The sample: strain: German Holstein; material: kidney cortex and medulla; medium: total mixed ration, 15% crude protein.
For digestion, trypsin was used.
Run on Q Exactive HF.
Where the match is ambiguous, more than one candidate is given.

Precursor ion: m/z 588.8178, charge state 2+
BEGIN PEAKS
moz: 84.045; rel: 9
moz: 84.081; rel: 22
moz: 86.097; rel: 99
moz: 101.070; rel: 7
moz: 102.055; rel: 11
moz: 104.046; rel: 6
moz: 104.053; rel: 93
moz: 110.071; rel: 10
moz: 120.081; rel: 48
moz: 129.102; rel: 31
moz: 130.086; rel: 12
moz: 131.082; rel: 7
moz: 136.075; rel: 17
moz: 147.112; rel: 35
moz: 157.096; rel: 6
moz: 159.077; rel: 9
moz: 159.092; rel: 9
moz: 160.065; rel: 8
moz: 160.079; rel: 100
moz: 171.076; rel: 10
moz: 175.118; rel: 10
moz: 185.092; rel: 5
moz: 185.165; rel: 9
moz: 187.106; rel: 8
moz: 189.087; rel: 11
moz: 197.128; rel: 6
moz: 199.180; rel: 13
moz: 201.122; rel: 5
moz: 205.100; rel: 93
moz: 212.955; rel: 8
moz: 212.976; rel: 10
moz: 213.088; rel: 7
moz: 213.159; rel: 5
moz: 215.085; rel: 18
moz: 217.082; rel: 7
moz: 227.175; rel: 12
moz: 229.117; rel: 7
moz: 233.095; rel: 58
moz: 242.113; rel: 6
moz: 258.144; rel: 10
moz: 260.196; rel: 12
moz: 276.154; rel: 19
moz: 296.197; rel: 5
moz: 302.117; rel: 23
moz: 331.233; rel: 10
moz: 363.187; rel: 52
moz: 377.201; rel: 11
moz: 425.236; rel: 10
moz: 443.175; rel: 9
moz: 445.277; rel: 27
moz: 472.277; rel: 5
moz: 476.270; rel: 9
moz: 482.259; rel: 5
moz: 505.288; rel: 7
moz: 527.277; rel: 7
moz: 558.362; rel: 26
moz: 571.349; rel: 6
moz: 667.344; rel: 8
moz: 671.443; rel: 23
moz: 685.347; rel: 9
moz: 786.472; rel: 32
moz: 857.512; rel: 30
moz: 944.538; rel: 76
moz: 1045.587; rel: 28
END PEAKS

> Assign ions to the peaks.
86.10 -> Imm-L/I, 104.05 -> Imm-M, 205.10 -> a2, 944.54 -> y9, 233.10 -> b2, 147.11 -> y1, 786.47 -> y7, 129.10 -> y1-H2O, 857.51 -> y8, 1045.59 -> y10, 445.28 -> y4, 558.36 -> y5, 671.44 -> y6, 302.12 -> b3-H2O, 84.08 -> Imm-K-NH3, 215.09 -> b2-H2O, 199.18 -> int LL-CO, 130.09 -> y1-NH3, 227.18 -> int LL, 260.20 -> y2, 189.09 -> int TS, 171.08 -> int TS-H2O, 331.23 -> y3, 159.08 -> int SA, 131.08 -> int SA-CO, 229.12 -> int DL, 201.12 -> int DL-CO

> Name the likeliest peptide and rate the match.
#1 MTSADLLNALK	99%

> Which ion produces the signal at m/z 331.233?
That's y3 at m/z 331.233, in other words the last 3 residues (ALK), charge 1+.

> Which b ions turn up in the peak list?
b2.

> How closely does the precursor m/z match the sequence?
Theoretical m/z 588.8183; mass error -0.8 ppm.